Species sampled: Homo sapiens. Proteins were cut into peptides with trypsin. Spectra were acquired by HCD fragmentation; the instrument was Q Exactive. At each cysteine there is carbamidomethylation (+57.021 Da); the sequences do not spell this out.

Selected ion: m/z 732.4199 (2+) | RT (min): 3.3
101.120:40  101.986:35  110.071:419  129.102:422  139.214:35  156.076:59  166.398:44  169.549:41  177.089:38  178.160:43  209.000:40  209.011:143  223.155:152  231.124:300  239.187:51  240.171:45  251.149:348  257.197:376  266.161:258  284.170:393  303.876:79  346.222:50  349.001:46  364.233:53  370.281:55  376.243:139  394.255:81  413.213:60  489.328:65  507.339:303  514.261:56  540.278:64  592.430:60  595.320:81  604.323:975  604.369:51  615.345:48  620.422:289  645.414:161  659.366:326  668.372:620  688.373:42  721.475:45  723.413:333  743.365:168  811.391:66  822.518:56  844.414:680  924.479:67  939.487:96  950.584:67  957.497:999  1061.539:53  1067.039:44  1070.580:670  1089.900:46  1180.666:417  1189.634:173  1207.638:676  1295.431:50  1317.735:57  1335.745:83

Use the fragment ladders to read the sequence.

Precursor: m/z 732.4199; charge: 2+; neutral mass: 1462.825 Da.

y ladder from the C-terminus, baseline water + proton = 19.018:
y2 284.170: +265.152 = a gap that fits H + K (order open)
y3 413.213: +129.043 = E
y4 514.261: +101.048 = T
y6 743.365: +229.104 = a gap that fits Q + T (order open)
y7 844.414: +101.049 = T
y8 957.497: +113.083 = L/I
y9 1070.580: +113.083 = L/I
y10 1207.638: +137.058 = H
y11 1335.745: +128.107 = K
From the last y ion up to MH+: 128.09 = K

Here is the b series, read from the N-terminus and starting from a proton (1.007):
b2 257.197: +256.190 = perhaps K + K
b3 394.255: +137.058 = H
b4 507.339: +113.084 = L/I
b5 620.422: +113.083 = L/I
b6 721.475: +101.053 = T
b7 822.518: +101.043 = T
b8 950.584: +128.066 = Q
b10 1180.666: +230.082 = a gap that fits E + T (order open)
b11 1317.735: +137.069 = H
Last b ion to MH+ minus water: 128.09 = K

Answer: the peptide is KKHLITTQTEHK, with calculated mass 1462.826 Da. These steps cannot tell L from I.

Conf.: 0.99
Fragment assignments:
284.170	y2
413.213	y3
514.261	y4
743.365	y6
844.414	y7
957.497	y8
1070.580	y9
1207.638	y10
604.323	y10^2
1335.745	y11
668.372	y11^2
257.197	b2
394.255	b3
507.339	b4
620.422	b5
721.475	b6
822.518	b7
950.584	b8
1180.666	b10
1317.735	b11
659.366	b11^2
129.102	y1-18
266.161	y2-18
939.487	y8-18
1189.634	y10-18
595.320	y10-18^2
239.187	b2-18
240.171	b2-17
376.243	b3-18
489.328	b4-18
592.430	a5
723.413	prec-18^2
223.155	HL-28 internal
251.149	HL internal
364.233	HLI internal
110.071	imm(H)